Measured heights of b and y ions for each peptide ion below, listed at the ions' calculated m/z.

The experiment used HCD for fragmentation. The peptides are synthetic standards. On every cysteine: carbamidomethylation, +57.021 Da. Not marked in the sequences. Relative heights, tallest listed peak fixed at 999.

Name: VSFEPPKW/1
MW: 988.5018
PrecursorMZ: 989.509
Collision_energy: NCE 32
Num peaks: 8
333.1921 50 y2
430.2449 120 y3
463.2187 30 b4
527.2977 999 y4
560.2715 20 b5
656.3402 20 y5
803.4086 10 y6
890.4407 10 y7

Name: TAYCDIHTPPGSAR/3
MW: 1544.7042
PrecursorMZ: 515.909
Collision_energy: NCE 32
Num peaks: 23
173.0921 350 b2
175.1190 40 y1
244.1348 30 y5++
246.1561 10 y2
292.6612 180 y6++
336.1554 20 b3
343.1850 10 y7++
390.2096 30 y4
411.7145 80 y8++
431.1816 10 b7++
468.2565 40 y9++
487.2623 220 y5
525.7700 50 y10++
584.3151 999 y6
605.7853 300 y11++
611.2130 10 b5
685.3628 390 y7
687.3170 519 y12++
722.8355 140 y13++
822.4217 220 y8
861.3560 40 b7
935.5057 30 y9
1050.5327 50 y10

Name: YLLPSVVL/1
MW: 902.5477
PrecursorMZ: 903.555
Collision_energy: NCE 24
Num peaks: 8
277.1547 40 b2
390.2387 50 b3
487.2915 20 b4
514.3235 999 y5
574.3235 30 b5
627.4076 180 y6
673.3920 350 b6
772.4603 290 b7

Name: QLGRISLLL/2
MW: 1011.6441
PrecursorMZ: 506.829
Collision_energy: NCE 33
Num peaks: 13
132.1019 480 y1
242.1499 40 b2
245.1860 380 y2
328.1979 50 b6++
384.7400 80 b7++
441.2820 110 b8++
455.2725 30 b4
568.3566 30 b5
655.3886 200 b6
768.4727 999 b7
771.5087 699 y7
881.5567 410 b8
884.5928 130 y8

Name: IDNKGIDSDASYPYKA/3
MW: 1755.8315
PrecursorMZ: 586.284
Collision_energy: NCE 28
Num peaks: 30
218.1499 270 y2
229.1183 150 b2
239.6366 130 y4++
321.1683 110 y5++
343.1612 20 b3
364.6843 20 y6++
378.6980 70 b7++
381.2133 80 y3
400.2029 20 y7++
422.2140 30 b8++
478.2660 999 y4
479.7274 320 b9++
515.2460 70 b10++
528.2776 80 b5
558.7620 60 b11++
641.3293 280 y5
707.8461 30 y13++
728.3614 300 y6
756.3887 90 b7
764.8676 100 y14++
799.3985 140 y7
822.3810 290 y15++
843.4207 20 b8
914.4254 60 y8
958.4476 110 b9
1001.4575 50 y9
1029.4847 40 b10
1116.5167 100 b11
1279.5801 20 b12
1286.5900 30 y12

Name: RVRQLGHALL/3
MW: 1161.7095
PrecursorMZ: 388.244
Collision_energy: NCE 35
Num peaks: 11
132.1019 60 y1
206.6426 10 b3++
245.1860 30 y2
270.6719 30 b4++
327.2139 20 b5++
355.7246 300 b6++
412.2779 10 b3
424.2541 999 b7++
459.7727 240 b8++
710.4420 100 b6
847.5009 10 b7

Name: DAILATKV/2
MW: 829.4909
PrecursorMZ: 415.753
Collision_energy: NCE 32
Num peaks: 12
118.0863 60 y1
187.0713 669 b2
246.1812 809 y2
266.1787 30 y5++
300.1554 440 b3
322.7207 30 y6++
347.2289 549 y3
357.2133 10 b7++
413.2395 40 b4
418.2660 889 y4
531.3501 999 y5
644.4341 190 y6

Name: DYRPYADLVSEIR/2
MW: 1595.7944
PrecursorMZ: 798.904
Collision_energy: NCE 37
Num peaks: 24
175.1190 330 y1
279.0975 50 b2
288.2030 589 y2
417.2456 20 y3
435.1987 200 b3
441.1931 10 b7++
497.7351 20 b8++
504.2776 50 y4
581.8088 60 y10++
603.3461 50 y5
659.8593 30 y11++
716.4301 420 y6
741.3910 999 y12++
766.3519 180 b6
831.4570 80 y7
881.3788 330 b7
902.4942 140 y8
994.4629 120 b8
1065.5575 150 y9
1093.5312 40 b9
1162.6102 649 y10
1180.5634 30 b10
1309.6060 130 b11
1422.6899 20 b12

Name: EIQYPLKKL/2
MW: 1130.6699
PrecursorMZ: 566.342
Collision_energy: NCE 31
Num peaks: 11
132.1019 240 y1
243.1339 190 b2
260.1969 440 y2
371.1925 320 b3
388.2918 230 y3
500.7949 120 b8++
501.3759 80 y4
501.8210 110 y8++
598.4286 999 y5
761.4920 719 y6
889.5505 240 y7

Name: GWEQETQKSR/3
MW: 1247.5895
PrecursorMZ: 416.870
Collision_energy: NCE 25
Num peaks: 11
175.1190 20 y1
244.1080 320 b2
262.1510 60 y2
310.1797 30 y5++
374.7010 50 y6++
390.2459 50 y3
438.7303 160 y7++
503.2516 999 y8++
518.3045 40 y4
619.3522 90 y5
748.3948 120 y6

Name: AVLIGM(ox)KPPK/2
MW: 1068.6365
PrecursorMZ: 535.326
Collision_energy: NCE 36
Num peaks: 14
147.1128 60 y1
171.1128 609 b2
244.1656 160 y2
284.1969 440 b3
337.1887 50 y6++
341.2183 999 y3
393.7307 160 y7++
450.2728 160 y8++
469.3133 110 y4
499.8070 20 y9++
616.3487 50 y5
673.3702 759 y6
786.4542 390 y7
899.5383 230 y8

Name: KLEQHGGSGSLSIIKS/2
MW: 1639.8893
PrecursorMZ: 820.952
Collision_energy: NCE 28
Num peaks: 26
234.1448 863 y2
242.1863 454 b2
347.2289 363 y3
371.2289 136 b3
460.3130 45 y4
491.2411 91 b10++
499.2875 91 b4
547.3450 91 y5
547.7831 227 b11++
591.2991 999 b12++
636.3464 363 b5
647.8411 908 b13++
693.3679 45 b6
700.3624 182 y14++
704.3832 908 b14++
756.9045 136 y15++
768.4307 454 b15++
837.4213 45 b8
948.5360 45 y10
981.4749 91 b10
1005.5575 272 y11
1094.5588 136 b11
1142.6165 182 y12
1181.5909 182 b12
1294.6750 500 b13
1407.7590 318 b14

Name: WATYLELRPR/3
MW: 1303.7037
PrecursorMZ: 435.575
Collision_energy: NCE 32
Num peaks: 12
175.1190 70 y1
258.1237 23 b2
271.1821 325 y4++
272.1717 139 y2
335.7034 46 y5++
392.2454 163 y6++
473.7771 279 y7++
524.3009 604 y8++
541.3569 70 y4
559.8195 999 y9++
670.3995 70 y5
783.4835 70 y6